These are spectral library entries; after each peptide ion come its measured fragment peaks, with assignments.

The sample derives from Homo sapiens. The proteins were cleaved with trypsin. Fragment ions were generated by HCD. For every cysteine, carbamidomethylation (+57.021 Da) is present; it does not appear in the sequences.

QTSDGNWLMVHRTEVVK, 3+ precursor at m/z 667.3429
<peaks>
101.072 19 "a(1)",
104.054 10 "immonium M",
110.072 13 "immonium H",
116.984 11,
120.081 10,
129.103 67 "y(1)-18",
130.066 10,
130.087 56 "y(1)-17",
140.071 50,
147.114 86 "y(1)",
157.098 13,
157.134 31,
159.093 37 "immonium W",
167.083 10,
169.135 12,
184.109 33,
185.093 57,
185.129 58,
195.077 17,
197.130 17,
202.120 18 "a(2)",
203.068 14 "SD internal",
212.104 27 "b(2)-18",
213.088 27 "b(2)-17",
227.104 10,
230.115 17 "b(2)",
246.183 29 "y(2)",
256.167 18,
260.088 10 "SDG internal",
345.251 12 "y(3)",
351.132 9,
414.165 16 "b(4)-18",
434.756 13 "y(7)^2",
467.756 35,
473.756 100,
484.291 18 "y(8)^2",
486.268 10 "RTEV internal",
502.750 12,
509.275 35,
549.811 28 "y(9)^2",
575.785 17,
585.225 12 "b(6)-18",
601.336 31,
606.358 32 "y(10)^2",
655.338 12,
655.998 22,
661.339 66 "prec-18^3",
699.391 23 "y(11)^2",
699.895 25 "y(11)^2 isotope",
771.307 12 "b(7)-18",
772.297 13 "b(7)-17",
784.926 36 "y(13)^2",
819.383 22 "b(14)-18^2",
842.438 15 "y(14)^2",
868.508 24 "y(7)",
868.919 18 "b(15)-18^2",
869.379 11,
885.955 30 "y(15)^2",
918.452 9 "b(16)-18^2",
919.455 10,
934.507 12,
946.503 34,
967.572 16 "y(8)",
1098.616 21 "y(9)"
</peaks>
Estimated confidence: 99%

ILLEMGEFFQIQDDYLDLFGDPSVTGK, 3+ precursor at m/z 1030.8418
<peaks>
120.081 11 "immonium F",
129.102 5 "y(1)-18",
136.076 24 "immonium Y",
185.092 2 "PS internal",
199.181 8 "a(2)",
204.134 11 "y(2)",
227.176 14 "b(2)",
242.150 7 "QI internal",
243.133 2 "LE internal",
244.094 6 "QD internal",
266.151 3,
279.098 2 "DY internal",
305.182 40 "y(3)",
340.260 6 "b(3)",
356.218 3 "LLE internal",
359.119 13 "QDD internal",
385.209 8 "PSVT internal",
392.181 6 "DYL internal",
394.124 2 "DDY internal",
404.250 6 "y(4)",
469.300 6 "b(4)",
472.204 8 "IQDD internal",
494.186 2,
505.156 3,
507.209 5 "DDYL internal",
522.184 6 "QDDY internal",
557.259 2,
570.324 5 "y(6)-18",
583.240 3,
588.336 100 "y(6)",
600.257 2,
600.344 7 "b(5)",
603.276 2,
622.237 6,
657.364 2 "b(6)",
673.315 4,
703.363 16 "y(7)",
722.359 2,
732.282 3,
733.279 3,
750.292 13,
760.383 58 "y(8)",
786.404 13 "b(7)",
802.415 2,
820.403 6,
853.380 2,
863.377 5,
907.453 56 "y(9)",
909.451 6,
933.472 16 "b(8)",
967.454 6,
982.428 2,
1020.533 14 "y(10)",
1080.545 11 "b(9)",
1096.521 2,
1135.563 31 "y(11)",
1191.615 3,
1208.587 18,
1209.611 8,
1248.649 11 "y(12)",
1321.669 11,
1322.691 10,
1990.143 2,
2567.156 2
</peaks>
Estimated confidence: 99%